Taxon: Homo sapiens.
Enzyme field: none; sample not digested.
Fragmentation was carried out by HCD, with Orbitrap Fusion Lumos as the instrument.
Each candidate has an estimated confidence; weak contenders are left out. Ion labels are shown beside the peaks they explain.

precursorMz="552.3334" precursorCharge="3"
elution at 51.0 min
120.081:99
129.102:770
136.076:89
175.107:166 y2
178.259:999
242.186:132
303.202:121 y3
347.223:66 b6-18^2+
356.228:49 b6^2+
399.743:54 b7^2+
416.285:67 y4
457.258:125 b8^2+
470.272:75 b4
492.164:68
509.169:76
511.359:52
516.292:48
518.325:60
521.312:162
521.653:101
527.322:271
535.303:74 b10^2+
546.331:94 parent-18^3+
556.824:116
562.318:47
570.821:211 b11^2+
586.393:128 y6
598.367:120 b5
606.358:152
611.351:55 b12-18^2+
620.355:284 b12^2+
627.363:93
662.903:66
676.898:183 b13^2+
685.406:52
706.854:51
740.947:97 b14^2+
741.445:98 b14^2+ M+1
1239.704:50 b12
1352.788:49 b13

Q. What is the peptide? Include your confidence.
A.
* ERLAKLSDGVAVLKVG, probability 0.99

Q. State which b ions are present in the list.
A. b4, b5, b6, b7, b8, b10, b11, b12, b13 and b14.

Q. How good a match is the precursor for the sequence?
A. The m/z calculates to 552.3332, so the error is +0.4 ppm.

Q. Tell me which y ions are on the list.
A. y2, y3, y4 and y6.

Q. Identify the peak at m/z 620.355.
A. m/z 620.355 is due to b12^2+, that is, the first 12 residues (ERLAKLSDGVAV), charge 2+.